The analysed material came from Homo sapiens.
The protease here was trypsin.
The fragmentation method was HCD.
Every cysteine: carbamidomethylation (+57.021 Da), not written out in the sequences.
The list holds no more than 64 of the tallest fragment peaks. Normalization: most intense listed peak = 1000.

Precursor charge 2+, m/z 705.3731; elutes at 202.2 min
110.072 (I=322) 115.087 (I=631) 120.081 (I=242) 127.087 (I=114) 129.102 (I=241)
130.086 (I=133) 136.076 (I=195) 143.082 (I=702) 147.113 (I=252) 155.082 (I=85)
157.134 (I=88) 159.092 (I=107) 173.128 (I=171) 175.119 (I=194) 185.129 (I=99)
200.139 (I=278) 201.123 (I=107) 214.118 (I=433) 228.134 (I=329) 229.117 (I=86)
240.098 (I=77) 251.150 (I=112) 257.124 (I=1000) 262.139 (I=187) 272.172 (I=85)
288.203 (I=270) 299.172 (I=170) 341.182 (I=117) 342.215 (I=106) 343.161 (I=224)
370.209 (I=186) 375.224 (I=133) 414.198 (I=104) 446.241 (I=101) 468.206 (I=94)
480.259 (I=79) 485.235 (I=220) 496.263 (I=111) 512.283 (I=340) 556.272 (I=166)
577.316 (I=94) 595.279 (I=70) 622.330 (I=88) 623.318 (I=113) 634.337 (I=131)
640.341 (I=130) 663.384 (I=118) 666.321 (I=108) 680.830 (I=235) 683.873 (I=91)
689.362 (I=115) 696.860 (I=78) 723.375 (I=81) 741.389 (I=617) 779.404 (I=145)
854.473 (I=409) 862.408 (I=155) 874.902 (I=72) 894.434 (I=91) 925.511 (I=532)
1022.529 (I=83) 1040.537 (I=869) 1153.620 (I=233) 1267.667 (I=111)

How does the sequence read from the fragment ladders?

The precursor m/z of 705.3731 at charge 2+ translates to a neutral mass of 1408.732 Da.

y series, reading in from the C-terminus, initial value water plus a proton (19.018):
y1 147.113: +128.095 = K
y2 262.139: +115.026 = D
y3 375.224: +113.085 = L/I
y4 512.283: +137.059 = H
y5 640.341: +128.058 = Q
y6 741.389: +101.048 = T
y7 854.473: +113.084 = L/I
y8 925.511: +71.038 = A
y9 1040.537: +115.026 = D
y10 1153.620: +113.083 = L/I
y11 1267.667: +114.047 = N
Taking the last y ion from MH+ leaves 142.07 = a mass that would fit A + A

b ladder from the N-terminus, baseline proton = 1.007:
b 143.082: +142.075 = a mass that would fit A + A
b 257.124: +114.042 = N
b 370.209: +113.085 = L/I
b 485.235: +115.026 = D
b 556.272: +71.037 = A

Combined: <142.075>NLDALTQHLDK. These steps give only the mass of each gap. Mass does not tell L from I, so L stands for either.

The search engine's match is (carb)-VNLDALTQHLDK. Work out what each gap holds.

Gap 142.075 -> (carb)-V (142.074)
The peptide's calculated mass is 1408.731 Da.

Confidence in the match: 99%
Annotation: immonium H (110.072); a1 (115.087); y1-H2O (129.102); y1-NH3 (130.086); b1 (143.082); y1 (147.113); int(AL-CO) (157.134); int(AL) (185.129); int(NL-CO) (200.139); int(LD-CO) (201.123); int(NL) (228.134); int(LD) (229.117); b2-NH3 (240.098); int(HL) (251.150); b2 (257.124); y2 (262.139); a3 (342.215); int(NLD) (343.161); b3 (370.209); y3 (375.224); int(NLDA) (414.198); b4-NH3 (468.206); int(LTQH) (480.259); b4 (485.235); y4 (512.283); b5 (556.272); y10++ (577.316); y5-H2O (622.330); y5-NH3 (623.318); y11++ (634.337); y5 (640.341); precursor-NH3++ (696.860); y6-H2O (723.375); y6 (741.389); y7 (854.473); y8 (925.511); y9-H2O (1022.529); y9 (1040.537); y10 (1153.620); y11 (1267.667)